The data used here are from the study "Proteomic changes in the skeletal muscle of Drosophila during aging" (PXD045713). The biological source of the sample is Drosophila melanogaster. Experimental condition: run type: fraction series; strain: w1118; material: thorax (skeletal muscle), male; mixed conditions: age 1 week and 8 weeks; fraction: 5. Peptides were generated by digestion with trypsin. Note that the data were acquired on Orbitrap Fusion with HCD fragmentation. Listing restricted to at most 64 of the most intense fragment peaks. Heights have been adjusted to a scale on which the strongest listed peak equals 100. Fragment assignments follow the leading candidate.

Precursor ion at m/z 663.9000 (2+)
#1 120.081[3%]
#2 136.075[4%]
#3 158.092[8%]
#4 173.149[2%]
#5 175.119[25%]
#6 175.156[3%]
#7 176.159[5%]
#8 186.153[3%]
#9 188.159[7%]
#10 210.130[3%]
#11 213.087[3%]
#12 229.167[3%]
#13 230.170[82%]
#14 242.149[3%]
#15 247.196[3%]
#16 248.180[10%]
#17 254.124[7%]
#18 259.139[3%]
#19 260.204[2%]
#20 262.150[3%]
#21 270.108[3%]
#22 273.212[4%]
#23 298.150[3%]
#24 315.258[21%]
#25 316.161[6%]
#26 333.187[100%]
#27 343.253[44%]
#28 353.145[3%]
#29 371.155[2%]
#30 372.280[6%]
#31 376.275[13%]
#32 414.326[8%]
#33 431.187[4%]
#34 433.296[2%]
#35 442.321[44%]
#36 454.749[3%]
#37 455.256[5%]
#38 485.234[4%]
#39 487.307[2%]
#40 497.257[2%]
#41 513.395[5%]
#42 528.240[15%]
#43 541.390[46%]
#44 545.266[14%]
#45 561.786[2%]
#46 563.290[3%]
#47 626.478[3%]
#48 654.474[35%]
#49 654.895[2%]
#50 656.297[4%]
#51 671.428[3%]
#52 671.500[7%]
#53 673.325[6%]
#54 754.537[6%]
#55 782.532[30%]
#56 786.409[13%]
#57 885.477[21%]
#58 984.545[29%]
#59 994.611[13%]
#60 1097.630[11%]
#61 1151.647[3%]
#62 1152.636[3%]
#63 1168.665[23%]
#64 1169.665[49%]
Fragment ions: 175.119 y(1) +R | 333.187 y(3) +GT | 545.266 y(5) +PD | 673.325 y(6) +Q | 786.409 y(7) +L | 885.477 y(8) +V | 984.545 y(9) +V | 343.253 b(1) +[TMT6plex]-L | 442.321 b(2) +V | 541.390 b(3) +V | 654.474 b(4) +L | 782.532 b(5) +Q | 994.611 b(7) +PD | 158.092 y(1)-NH3 | 259.139 y(2)-NH3 | 316.161 y(3)-NH3 | 431.187 y(4)-NH3 | 528.240 y(5)-NH3 | 656.297 y(6)-NH3 | 315.258 a(1) | 414.326 a(2) | 513.395 a(3) | 626.478 a(4) | 754.537 a(5) | 654.895 precursor-H2O++ | 213.087 internal PD | 242.149 internal LQ | 270.108 internal PDG | 371.155 internal PDGT | 230.170 tag ion
Interpretation: [TMT6plex]-LVVLQPDGTR (confidence 99%)
Mods: a TMT 6/10/11-plex tag on the N-terminus | Elemental formula: C56[13C]4H104N15[15N]O17 | Calculated mass: 1325.7870 Da | Explained intensity: 74% | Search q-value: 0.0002 | Taxon: Drosophila melanogaster | Measured neutral mass: 1325.785 Da | Order taken from the database: P6-D7, G8-T9